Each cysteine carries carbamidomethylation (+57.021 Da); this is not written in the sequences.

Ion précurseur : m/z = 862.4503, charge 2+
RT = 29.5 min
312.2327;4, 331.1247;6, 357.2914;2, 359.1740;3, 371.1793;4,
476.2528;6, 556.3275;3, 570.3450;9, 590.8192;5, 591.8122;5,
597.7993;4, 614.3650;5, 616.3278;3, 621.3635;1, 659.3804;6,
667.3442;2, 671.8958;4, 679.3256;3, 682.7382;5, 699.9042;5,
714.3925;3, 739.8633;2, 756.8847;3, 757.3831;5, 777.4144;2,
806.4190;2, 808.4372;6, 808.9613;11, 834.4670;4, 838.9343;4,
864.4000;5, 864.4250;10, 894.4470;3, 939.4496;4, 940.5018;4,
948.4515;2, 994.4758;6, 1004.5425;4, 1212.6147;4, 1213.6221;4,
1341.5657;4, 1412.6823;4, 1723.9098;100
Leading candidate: LVVAEFATSKSDQSNK
Confidence: fairly high, 90%
Molecular formula: C74H122N20O27
Calculated mass: 1722.8788 Da
Precursor error: +4.2 ppm
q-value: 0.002
Order taken from the database: L1-V3, A4-E5, A7-S9, K10-D12, Q13-K16
Identified fragments: 312.23 is b3 | 476.25 is y4 | 597.80 is y11-H2O++ | 616.33 is b12-NH3++ | 659.38 is b6 | 806.42 is y7 | 1212.61 is y11 | 1213.62 is y11 isotope | 1412.68 is y13 | 1723.91 is parent

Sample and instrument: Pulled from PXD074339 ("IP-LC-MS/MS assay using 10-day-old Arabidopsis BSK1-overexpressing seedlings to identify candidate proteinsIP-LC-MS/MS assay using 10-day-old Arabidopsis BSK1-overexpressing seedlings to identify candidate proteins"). Origin (species): Arabidopsis thaliana. Conditions of this sample: material: seedlings; time: 10 days; extract: anti-GFP immunoprecipitation. Protein digestion was performed with trypsin. Mass spectrometer timsTOF Pro, fragmentation CID.